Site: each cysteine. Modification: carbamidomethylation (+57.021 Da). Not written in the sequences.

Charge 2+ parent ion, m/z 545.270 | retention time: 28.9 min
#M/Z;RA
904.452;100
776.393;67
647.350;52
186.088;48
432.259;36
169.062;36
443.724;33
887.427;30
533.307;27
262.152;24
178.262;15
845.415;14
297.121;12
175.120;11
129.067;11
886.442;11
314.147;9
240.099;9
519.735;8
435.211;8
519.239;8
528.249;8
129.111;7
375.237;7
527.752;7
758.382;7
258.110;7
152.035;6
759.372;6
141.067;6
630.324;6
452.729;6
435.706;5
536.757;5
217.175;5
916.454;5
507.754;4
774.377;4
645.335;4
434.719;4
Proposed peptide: GQQENTGLSR
ID confidence: very high
Mods: none | Formula: C42H72N16O18 | Monoisotopic mass: 1088.5210 Da | Matched intensity: 81% | Backbone bonds with an ion: 8 of 9 | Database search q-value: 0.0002 | Organism: Rhizobium etli | Stretches of unproven order: G1-Q2
Ions assigned: {"y1": 175.120, "y2": 262.152, "y3": 375.237, "y4": 432.259, "y5": 533.307, "y6": 647.350, "y7": 776.393, "y8": 904.452, "y8(2+)": 452.729, "b2": 186.088, "b3": 314.147, "y6-17": 630.324, "y7-18": 758.382, "y7-17": 759.372, "y8-18": 886.442, "y8-17": 887.427, "y8-18(2+)": 443.724, "y9-18(2+)": 507.754, "b2-17": 169.062, "b3-17": 297.121, "parent-17(2+)": 536.757, "internal QE-18": 240.099, "internal QE": 258.110}

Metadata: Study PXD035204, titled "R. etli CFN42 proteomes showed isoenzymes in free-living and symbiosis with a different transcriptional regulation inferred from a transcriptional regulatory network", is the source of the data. Organism of origin: Rhizobium etli CFN 42. Sample details: strain: CFN42; material: bacteroids from root nodules; setting: symbiosis with Phaseolus vulgaris; time: 18 days post-inoculation. The peptides result from digestion with trypsin. Fragmentation by HCD; spectra measured on LTQ.